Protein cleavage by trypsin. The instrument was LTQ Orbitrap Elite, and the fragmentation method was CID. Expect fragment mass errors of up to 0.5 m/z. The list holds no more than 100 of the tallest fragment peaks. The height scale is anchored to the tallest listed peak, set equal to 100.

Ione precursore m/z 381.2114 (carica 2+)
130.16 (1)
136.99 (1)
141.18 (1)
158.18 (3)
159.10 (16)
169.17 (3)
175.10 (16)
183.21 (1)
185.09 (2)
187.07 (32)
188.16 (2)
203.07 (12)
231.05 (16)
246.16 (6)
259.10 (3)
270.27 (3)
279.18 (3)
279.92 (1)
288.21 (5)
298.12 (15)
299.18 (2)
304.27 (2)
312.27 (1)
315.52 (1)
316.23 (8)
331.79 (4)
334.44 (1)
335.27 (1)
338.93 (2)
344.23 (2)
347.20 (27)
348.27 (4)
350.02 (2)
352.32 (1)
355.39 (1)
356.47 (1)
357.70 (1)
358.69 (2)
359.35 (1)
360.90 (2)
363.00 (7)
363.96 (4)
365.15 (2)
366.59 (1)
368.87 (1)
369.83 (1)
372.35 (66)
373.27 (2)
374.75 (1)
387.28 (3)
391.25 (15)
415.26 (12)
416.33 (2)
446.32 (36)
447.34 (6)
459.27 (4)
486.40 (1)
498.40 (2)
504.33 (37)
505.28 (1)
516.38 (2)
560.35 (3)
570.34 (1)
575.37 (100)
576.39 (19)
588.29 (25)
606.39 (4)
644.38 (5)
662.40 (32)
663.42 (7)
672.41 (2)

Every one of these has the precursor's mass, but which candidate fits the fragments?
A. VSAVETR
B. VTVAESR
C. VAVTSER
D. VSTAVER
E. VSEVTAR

Best fit: E
Count the b and y ions that match: 9 for A, 4 for B, 7 for C, 8 for D and 12 for E.

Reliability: 0.99
Peak assignments: 175.10 (y1), 246.16 (y2), 347.20 (y3), 446.32 (y4), 575.37 (y5), 662.40 (y6), 331.79 (y6^2), 187.07 (b2), 316.23 (b3), 415.26 (b4), 158.18 (y1-NH3), 644.38 (y6-H2O), 169.17 (b2-H2O), 298.12 (b3-H2O), 159.10 (a2), 387.28 (a4), 372.35 (p-H2O^2), 416.33 (b4 M+1), 447.34 (y4 M+1), 576.39 (y5 M+1), 663.42 (y6 M+1)